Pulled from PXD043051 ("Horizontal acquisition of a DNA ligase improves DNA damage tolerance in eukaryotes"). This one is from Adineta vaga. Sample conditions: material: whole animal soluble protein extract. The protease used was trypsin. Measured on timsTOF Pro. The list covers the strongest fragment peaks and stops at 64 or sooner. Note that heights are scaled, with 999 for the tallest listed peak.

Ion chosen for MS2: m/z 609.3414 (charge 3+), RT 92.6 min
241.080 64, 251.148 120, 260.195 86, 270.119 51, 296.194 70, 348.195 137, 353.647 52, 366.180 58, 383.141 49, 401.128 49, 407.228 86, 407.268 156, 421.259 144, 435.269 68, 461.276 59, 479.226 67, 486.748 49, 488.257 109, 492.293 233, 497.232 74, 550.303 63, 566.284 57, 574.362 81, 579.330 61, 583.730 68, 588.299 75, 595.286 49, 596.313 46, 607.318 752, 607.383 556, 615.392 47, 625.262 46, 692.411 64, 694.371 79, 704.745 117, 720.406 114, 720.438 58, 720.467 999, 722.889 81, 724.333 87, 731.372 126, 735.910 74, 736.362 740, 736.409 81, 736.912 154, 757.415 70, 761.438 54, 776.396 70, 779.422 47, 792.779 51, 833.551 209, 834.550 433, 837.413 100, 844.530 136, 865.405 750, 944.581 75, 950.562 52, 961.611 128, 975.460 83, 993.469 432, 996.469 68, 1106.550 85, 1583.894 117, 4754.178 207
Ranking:
* HLGIADEEQLLSIFIK, near certain, 99%
Modified residues: none; Elemental formula: C84H136N20O25; Precursor mass error: +2.1 ppm; Order not shown by the fragments: H1-L2, G3-I4, S12-I13, I15-K16
Peak labels:
  720.467 y6+
  607.318 b6+
  865.405 b8+
  736.362 b7+
  607.383 y5+
  993.469 b9+
  492.293 b5+
  833.551 y7+
  407.268 y3+
  421.259 b4+
  348.195 internal-SIF
  961.611 y8+
  251.148 b2+
  837.413 a8+
  260.195 y2+
  1106.550 b10+
  975.460 b9-H2O+
  694.371 y12-H2O++
  944.581 y8-NH3+
  497.232 b9++
  579.330 a6+
  461.276 internal-LSIF
  779.422 y14-H2O++